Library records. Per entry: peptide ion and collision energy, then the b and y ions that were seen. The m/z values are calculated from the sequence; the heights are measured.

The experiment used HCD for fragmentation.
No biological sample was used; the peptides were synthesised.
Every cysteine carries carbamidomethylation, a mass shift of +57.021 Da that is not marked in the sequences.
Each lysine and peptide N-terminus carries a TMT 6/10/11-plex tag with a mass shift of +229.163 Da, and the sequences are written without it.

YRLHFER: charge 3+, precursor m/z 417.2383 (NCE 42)
799.478 = 0.010 "b4"
701.373 = 0.150 "y5"
662.419 = 0.030 "b3"
588.289 = 0.290 "y4"
549.335 = 0.020 "b2"
538.298 = 0.030 "b6++"
473.777 = 0.020 "b5++"
451.230 = 0.590 "y3"
429.241 = 0.030 "y6++"
400.242 = 0.200 "b4++"
393.234 = 0.230 "b1"
351.190 = 0.030 "y5++"
331.713 = 0.020 "b3++"
304.162 = 0.180 "y2"
294.648 = 0.210 "y4++"
275.171 = 0.180 "b2++"
226.119 = 0.040 "y3++"
175.119 = 1.000 "y1"

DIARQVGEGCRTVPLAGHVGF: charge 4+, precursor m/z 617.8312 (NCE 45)
1005.541 = 0.100 "b17++"
997.547 = 0.040 "y10"
977.031 = 0.050 "b16++"
970.500 = 0.040 "y18++"
941.512 = 0.100 "b15++"
896.499 = 0.020 "y9"
884.970 = 0.080 "b14++"
836.444 = 0.040 "b13++"
828.420 = 0.380 "y16++"
786.909 = 0.040 "b12++"
778.886 = 0.450 "y15++"
736.385 = 0.080 "b11++"
716.383 = 0.040 "b18+++"
685.419 = 0.090 "b4"
670.697 = 0.830 "b17+++"
658.335 = 0.190 "b10++"
651.689 = 0.530 "b16+++"
628.010 = 0.720 "b15+++"
590.316 = 0.480 "b14+++"
578.320 = 0.220 "b9++"
557.965 = 0.510 "b13+++"
549.809 = 0.380 "b8++"
529.318 = 0.380 "b3"
524.942 = 0.420 "b12+++"
519.593 = 0.190 "y15+++"
491.259 = 0.370 "b11+++"
485.288 = 0.150 "b7++"
458.281 = 0.460 "b2"
456.777 = 0.150 "b6++"
407.243 = 0.190 "b5++"
345.197 = 1.000 "b1"
343.213 = 0.680 "b4++"
294.150 = 0.080 "y6++"
223.108 = 0.620 "y2"
166.086 = 0.710 "y1"

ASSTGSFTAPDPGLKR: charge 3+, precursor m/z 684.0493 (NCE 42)
1251.605 = 0.020 "b11"
1039.526 = 0.020 "b9"
968.489 = 0.040 "b8"
867.441 = 0.050 "b7"
799.535 = 0.190 "y5"
720.373 = 0.150 "b6"
633.341 = 0.090 "b5"
576.319 = 0.050 "b4"
506.311 = 0.010 "y7++"
475.271 = 0.060 "b3"
400.271 = 1.000 "y5++"
388.239 = 0.060 "b2"
351.745 = 0.010 "y4++"
301.207 = 0.080 "b1"
175.119 = 0.140 "y1"

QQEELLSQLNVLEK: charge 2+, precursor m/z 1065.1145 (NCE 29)
1753.953 = 0.330 "b13"
1643.942 = 0.130 "y12"
1624.911 = 0.220 "b12"
1514.899 = 0.220 "y11"
1511.827 = 0.340 "b11"
1412.758 = 0.220 "b10"
1385.857 = 0.250 "y10"
1298.715 = 0.290 "b9"
1272.772 = 0.430 "y9"
1185.631 = 0.330 "b8"
1159.688 = 1.000 "y8"
1072.656 = 0.310 "y7"
1057.573 = 0.460 "b7"
970.541 = 0.950 "b6"
944.598 = 0.410 "y6"
857.457 = 0.640 "b5"
831.514 = 0.400 "y5"
744.373 = 0.490 "b4"
717.471 = 0.180 "y4"
618.402 = 0.630 "y3"
615.330 = 0.360 "b3"
505.318 = 0.510 "y2"
486.287 = 0.220 "b2"
376.276 = 0.930 "y1"
358.229 = 0.330 "b1"

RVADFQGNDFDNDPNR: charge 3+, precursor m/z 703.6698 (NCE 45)
1232.622 = 0.020 "b9"
1163.471 = 0.010 "y10"
1117.595 = 0.010 "b8"
1003.552 = 0.020 "b7"
992.407 = 0.010 "y8"
946.531 = 0.020 "b6"
877.380 = 0.030 "y7"
818.472 = 0.050 "b5"
747.862 = 0.010 "b11++"
730.311 = 0.030 "y6"
671.404 = 0.270 "b4"
616.815 = 0.100 "b9++"
615.284 = 0.070 "y5"
559.301 = 0.050 "b8++"
556.377 = 0.050 "b3"
502.280 = 0.040 "b7++"
501.242 = 0.010 "y4"
485.340 = 0.020 "b2"
473.769 = 0.070 "b6++"
409.740 = 0.040 "b5++"
386.271 = 0.070 "b1"
386.215 = 1.000 "y3"
336.206 = 0.610 "b4++"
289.162 = 0.040 "y2"
278.692 = 0.050 "b3++"
243.174 = 0.010 "b2++"
193.639 = 0.080 "b1++"
175.119 = 0.380 "y1"

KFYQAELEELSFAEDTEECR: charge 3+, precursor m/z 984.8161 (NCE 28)
1485.616 = 0.080 "y12"
1356.574 = 0.130 "y11"
1243.490 = 0.460 "y10"
1156.458 = 0.290 "y9"
1130.083 = 0.120 "b15++"
1072.569 = 0.130 "b14++"
1009.389 = 0.420 "y8"
1008.048 = 0.230 "b13++"
972.530 = 0.100 "b12++"
938.352 = 0.210 "y7"
898.995 = 0.530 "b11++"
855.479 = 1.000 "b10++"
809.309 = 0.190 "y6"
798.937 = 0.970 "b9++"
734.416 = 0.500 "b8++"
694.282 = 0.190 "y5"
669.895 = 0.310 "b7++"
613.353 = 0.340 "b6++"
548.831 = 0.070 "b5++"
513.313 = 0.100 "b4++"
464.192 = 0.080 "y3"
335.150 = 0.110 "y2"

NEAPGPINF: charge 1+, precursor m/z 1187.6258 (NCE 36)
1022.547 = 0.040 "b8"
908.504 = 0.030 "b7"
795.420 = 0.020 "b6"
715.377 = 0.020 "y7"
698.367 = 0.170 "b5"
644.340 = 0.210 "y6"
641.346 = 0.100 "b4"
547.287 = 0.020 "y5"
544.293 = 0.610 "b3"
490.266 = 0.070 "y4"
473.256 = 1.000 "b2"
344.213 = 0.250 "b1"
280.129 = 0.080 "y2"

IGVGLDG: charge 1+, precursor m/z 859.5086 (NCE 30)
784.477 = 1.000 "b6"
669.450 = 0.340 "b5"
556.366 = 0.210 "b4"
517.262 = 0.040 "y6"
499.344 = 0.510 "b3"
400.276 = 0.210 "b2"
343.254 = 0.590 "b1"

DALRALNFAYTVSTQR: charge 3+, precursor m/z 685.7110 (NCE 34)
1186.585 = 0.030 "y10"
1130.652 = 0.010 "b8"
1072.542 = 0.040 "y9"
941.007 = 0.040 "b15++"
925.474 = 0.100 "y8"
855.968 = 0.130 "y15++"
854.437 = 0.160 "y7"
826.454 = 0.100 "b13++"
820.449 = 0.020 "y14++"
782.938 = 0.110 "b12++"
733.404 = 0.230 "b11++"
691.373 = 0.160 "y6"
685.419 = 1.000 "b4"
682.880 = 0.220 "b10++"
601.348 = 0.240 "b9++"
590.326 = 0.100 "y5"
565.830 = 0.100 "b8++"
529.318 = 0.040 "b3"
492.295 = 0.090 "b7++"
491.257 = 0.090 "y4"
435.274 = 0.020 "b6++"
416.234 = 0.040 "b2"
404.225 = 0.020 "y3"
378.732 = 0.020 "b5++"
345.197 = 0.100 "b1"
343.213 = 0.100 "b4++"
303.178 = 0.030 "y2"
175.119 = 0.270 "y1"

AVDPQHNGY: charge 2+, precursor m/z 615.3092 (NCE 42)
740.414 = 0.250 "b5"
612.355 = 0.080 "b4"
515.303 = 1.000 "b3"
490.204 = 0.040 "y4"
439.240 = 0.010 "b6++"
400.276 = 0.140 "b2"
301.207 = 0.170 "b1"
239.103 = 0.020 "y2"
182.081 = 0.010 "y1"

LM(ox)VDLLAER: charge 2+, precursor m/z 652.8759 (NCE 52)
817.469 = 0.010 "b5"
815.462 = 0.030 "y7"
716.394 = 0.030 "y6"
704.385 = 0.070 "b4"
601.367 = 0.360 "y5"
589.358 = 0.010 "b3"
490.290 = 0.060 "b2"
488.283 = 0.060 "y4"
375.199 = 0.100 "y3"
343.254 = 0.380 "b1"
304.162 = 0.090 "y2"
175.119 = 1.000 "y1"

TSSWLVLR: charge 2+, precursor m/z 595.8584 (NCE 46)
903.514 = 0.070 "b6"
860.499 = 0.100 "y7"
804.445 = 0.430 "b5"
773.467 = 0.060 "y6"
691.361 = 0.850 "b4"
686.435 = 0.060 "y5"
505.282 = 0.780 "b3"
500.355 = 0.080 "y4"
418.250 = 0.160 "b2"
387.271 = 0.070 "y3"
331.218 = 0.150 "b1"
288.203 = 0.130 "y2"
175.119 = 1.000 "y1"